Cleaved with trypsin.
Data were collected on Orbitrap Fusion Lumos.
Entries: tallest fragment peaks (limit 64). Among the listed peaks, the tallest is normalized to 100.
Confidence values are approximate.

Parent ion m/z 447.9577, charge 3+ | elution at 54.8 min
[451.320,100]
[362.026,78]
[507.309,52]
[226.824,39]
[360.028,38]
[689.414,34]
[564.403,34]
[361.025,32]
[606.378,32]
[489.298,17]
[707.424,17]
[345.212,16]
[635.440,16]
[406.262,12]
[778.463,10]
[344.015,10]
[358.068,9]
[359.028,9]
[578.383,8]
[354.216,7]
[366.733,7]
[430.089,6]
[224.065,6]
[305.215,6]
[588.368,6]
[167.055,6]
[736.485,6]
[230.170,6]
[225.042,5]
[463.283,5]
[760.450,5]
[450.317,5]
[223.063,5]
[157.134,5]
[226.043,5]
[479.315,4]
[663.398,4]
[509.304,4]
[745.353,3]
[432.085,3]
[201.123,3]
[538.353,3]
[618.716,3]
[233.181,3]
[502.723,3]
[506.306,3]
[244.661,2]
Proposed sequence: (tmtpro)-TTVTALK(tmtpro)
Confidence in the match: 99%
Modified residues: a TMTpro tag on the N-terminus and a TMTpro tag on K7; Mass error: -0.9 ppm; Bonds covered: 6 of 6; Observed mass: 1340.851 Da; Order not fixed by the main ion series: none
Peak assignments:
451.320 y(1)+
507.309 b(2)+
689.414 b(4)-H2O+
564.403 y(2)+
606.378 b(3)+
489.298 b(2)-H2O+
707.424 b(4)+
635.440 y(3)+
406.262 b(1)+
778.463 b(5)+
578.383 a(3)+
305.215 whole tag
588.368 b(3)-H2O+
736.485 y(4)+
760.450 b(5)-H2O+
479.315 a(2)+
201.123 int(TV)